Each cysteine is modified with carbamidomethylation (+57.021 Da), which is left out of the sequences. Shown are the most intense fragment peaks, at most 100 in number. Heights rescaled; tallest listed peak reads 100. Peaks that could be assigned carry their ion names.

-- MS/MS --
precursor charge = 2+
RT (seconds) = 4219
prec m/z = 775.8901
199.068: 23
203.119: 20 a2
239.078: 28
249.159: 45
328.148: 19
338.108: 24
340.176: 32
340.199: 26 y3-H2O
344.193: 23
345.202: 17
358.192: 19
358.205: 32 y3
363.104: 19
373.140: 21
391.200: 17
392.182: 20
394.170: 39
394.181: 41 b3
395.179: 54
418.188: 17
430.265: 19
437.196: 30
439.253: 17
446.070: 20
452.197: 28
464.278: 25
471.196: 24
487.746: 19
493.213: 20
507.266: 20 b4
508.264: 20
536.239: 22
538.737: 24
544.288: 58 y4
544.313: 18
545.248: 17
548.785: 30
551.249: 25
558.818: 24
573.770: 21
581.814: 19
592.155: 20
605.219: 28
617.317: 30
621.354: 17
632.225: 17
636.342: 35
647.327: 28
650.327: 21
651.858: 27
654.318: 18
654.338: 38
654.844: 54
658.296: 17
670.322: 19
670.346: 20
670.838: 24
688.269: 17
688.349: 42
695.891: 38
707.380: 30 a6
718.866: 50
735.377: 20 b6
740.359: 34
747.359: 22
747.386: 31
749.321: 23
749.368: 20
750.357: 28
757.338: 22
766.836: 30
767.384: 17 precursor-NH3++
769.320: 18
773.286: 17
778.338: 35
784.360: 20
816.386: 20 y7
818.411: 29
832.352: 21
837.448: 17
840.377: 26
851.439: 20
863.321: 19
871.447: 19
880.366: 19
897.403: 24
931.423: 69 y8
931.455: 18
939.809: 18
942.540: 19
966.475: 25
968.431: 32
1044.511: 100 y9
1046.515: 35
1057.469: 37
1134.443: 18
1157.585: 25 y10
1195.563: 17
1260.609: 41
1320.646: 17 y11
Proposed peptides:
1. MVYLLDGSQWPNK (confidence 99%)
PTMs: none | Calculated mass: 1549.7599 Da | Error: +3.7 ppm | Share of listed intensity explained: 19% | Neutral mass: 1549.766 Da | Order not shown by the fragments: M1-V2, G7-Q9, P11-K13

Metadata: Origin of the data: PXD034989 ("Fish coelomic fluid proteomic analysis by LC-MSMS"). Digested with trypsin. Instrument for these spectra: timsTOF Pro.